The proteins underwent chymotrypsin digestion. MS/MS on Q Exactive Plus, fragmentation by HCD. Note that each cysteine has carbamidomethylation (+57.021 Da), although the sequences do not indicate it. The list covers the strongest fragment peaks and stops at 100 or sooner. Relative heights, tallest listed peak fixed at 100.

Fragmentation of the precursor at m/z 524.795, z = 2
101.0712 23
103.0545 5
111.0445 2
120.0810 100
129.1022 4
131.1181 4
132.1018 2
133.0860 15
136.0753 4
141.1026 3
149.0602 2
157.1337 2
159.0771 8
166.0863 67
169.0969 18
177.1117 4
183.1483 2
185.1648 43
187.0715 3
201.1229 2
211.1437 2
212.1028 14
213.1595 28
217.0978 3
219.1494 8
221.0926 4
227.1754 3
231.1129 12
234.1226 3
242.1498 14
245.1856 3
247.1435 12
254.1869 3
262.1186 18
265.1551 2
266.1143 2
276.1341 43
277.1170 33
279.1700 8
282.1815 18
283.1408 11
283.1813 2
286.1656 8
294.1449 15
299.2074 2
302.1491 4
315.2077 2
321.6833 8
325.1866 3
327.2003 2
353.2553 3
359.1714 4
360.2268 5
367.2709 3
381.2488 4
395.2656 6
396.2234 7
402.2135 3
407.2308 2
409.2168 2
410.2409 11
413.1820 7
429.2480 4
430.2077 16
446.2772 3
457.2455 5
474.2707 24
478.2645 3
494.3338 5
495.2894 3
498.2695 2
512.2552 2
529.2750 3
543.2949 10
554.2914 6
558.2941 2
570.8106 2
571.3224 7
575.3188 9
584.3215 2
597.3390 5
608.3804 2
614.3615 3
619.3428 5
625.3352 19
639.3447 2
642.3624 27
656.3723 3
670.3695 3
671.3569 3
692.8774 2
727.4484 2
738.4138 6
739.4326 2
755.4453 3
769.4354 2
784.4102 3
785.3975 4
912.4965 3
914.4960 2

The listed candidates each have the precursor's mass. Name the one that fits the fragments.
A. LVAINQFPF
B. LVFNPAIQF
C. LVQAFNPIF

LVFNPAIQF, labeled B.

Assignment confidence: 99%
What each peak is: imm Q (101.07) | imm F (120.08) | int(PA-CO) (141.10) | y1 (166.09) | int(PA) (169.10) | a2 (185.16) | int(NP) (212.10) | b2 (213.16) | int(VF-CO) (219.15) | int(FN-CO) (234.12) | int(IQ) (242.15) | int(VF) (247.14) | int(FN) (262.12) | y2-H2O (276.13) | y2-NH3 (277.12) | int(PAI) (282.18) | int(NPA) (283.14) | y2 (294.14) | int(FNP) (359.17) | b3 (360.23) | int(NPAI) (396.22) | y3 (407.23) | int(PAIQ) (410.24) | int(FNPA) (430.21) | a4 (446.28) | b4-NH3 (457.25) | b4 (474.27) | y4 (478.26) | b5-NH3 (554.29) | y5-NH3 (558.29) | b5 (571.32) | y5 (575.32) | a6 (614.36) | b6-NH3 (625.34) | b6 (642.36) | a7 (727.45) | b7-NH3 (738.41) | b7 (755.45)